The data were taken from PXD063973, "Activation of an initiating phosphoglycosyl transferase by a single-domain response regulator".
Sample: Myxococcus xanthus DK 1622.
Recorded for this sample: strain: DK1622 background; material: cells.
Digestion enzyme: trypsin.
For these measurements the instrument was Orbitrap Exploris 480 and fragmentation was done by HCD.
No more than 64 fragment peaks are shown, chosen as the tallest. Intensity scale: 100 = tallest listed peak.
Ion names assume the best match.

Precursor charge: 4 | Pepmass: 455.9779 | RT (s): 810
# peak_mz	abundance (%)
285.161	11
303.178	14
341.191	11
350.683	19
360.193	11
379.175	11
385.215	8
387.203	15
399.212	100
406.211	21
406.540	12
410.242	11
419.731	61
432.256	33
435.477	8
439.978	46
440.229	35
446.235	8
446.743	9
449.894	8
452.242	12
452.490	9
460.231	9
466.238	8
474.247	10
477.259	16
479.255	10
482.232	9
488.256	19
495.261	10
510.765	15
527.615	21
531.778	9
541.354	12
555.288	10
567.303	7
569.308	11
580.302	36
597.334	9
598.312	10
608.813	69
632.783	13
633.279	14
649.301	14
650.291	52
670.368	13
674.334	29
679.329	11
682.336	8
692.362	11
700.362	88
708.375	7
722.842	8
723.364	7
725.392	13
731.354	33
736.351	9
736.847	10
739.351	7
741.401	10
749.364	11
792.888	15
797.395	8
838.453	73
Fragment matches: y4 = 432.256, y5^2 = 285.161, y6 = 670.368, y7 = 741.401, y8 = 838.453, y8^2 = 419.731, y9^2 = 488.256, y10^2 = 531.778, y11^2 = 580.302, y11^3 = 387.203, y12^2 = 608.813, y12^3 = 406.211, y13^2 = 674.334, y13^3 = 449.894, y14^2 = 731.354, b3 = 360.193, y9-18^2 = 479.255, y14-17^2 = 722.842, b4-64 = 410.242, p-64^4 = 439.978, int(GPSH) = 379.175, p-64^4 M+1 = 440.229
Assignment: M(ox)VINMGPSHPATHGTVR 0.90 / MVINM(ox)GPSHPATHGTVR 0.05
Mods: oxidation on M1; Formula: C76H125N25O23S2; Precursor mass error: +0.2 ppm; From protein: NADH-quinone oxidoreductase subunit D (nuoD, Q1D8S7); Neutral mass: 1819.882 Da
Probable second peptide in the scan: NKPHVNIGTIGHVDHGK, charge 4, m/z 456.49; its peaks: y3 = 341.191, b4 = 477.259, y5 = 555.288, y7 = 749.364